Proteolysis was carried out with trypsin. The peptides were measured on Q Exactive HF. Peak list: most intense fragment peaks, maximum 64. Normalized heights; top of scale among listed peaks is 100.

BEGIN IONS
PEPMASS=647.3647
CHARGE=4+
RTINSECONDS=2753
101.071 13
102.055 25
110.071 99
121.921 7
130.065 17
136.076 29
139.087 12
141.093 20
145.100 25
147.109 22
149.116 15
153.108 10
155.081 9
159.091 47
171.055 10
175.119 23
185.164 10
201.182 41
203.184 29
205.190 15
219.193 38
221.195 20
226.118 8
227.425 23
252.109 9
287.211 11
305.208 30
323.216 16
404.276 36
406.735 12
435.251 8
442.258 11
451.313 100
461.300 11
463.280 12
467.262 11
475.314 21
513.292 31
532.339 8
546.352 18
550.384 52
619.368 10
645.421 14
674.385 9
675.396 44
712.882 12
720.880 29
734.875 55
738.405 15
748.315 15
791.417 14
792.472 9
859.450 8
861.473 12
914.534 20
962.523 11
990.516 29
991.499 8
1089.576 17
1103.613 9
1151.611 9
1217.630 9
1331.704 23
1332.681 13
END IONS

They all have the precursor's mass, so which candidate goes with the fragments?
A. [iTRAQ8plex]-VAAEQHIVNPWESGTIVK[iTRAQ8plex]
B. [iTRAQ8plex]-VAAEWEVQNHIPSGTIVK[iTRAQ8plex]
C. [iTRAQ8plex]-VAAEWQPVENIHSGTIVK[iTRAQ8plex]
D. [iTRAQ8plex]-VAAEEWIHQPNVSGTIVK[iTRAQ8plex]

Select B ([iTRAQ8plex]-VAAEWEVQNHIPSGTIVK[iTRAQ8plex]). Matches among the b and y ions: 6 for A, 13 for B, 7 for C and 8 for D.

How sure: 0.99
Assignments: 451.313: y1; 550.384: y2; 404.276: b1; 475.314: b2; 546.352: b3; 675.396: b4; 861.473: b5; 990.516: b6; 1089.576: b7; 1217.630: b8; 1331.704: b9; 734.875: b10++; 791.417: b11++; 619.368: y9-H2O++; 962.523: a6; 252.109: int(NH); 101.071: imm. Q; 102.055: imm. E; 110.071: imm. H; 159.091: imm. W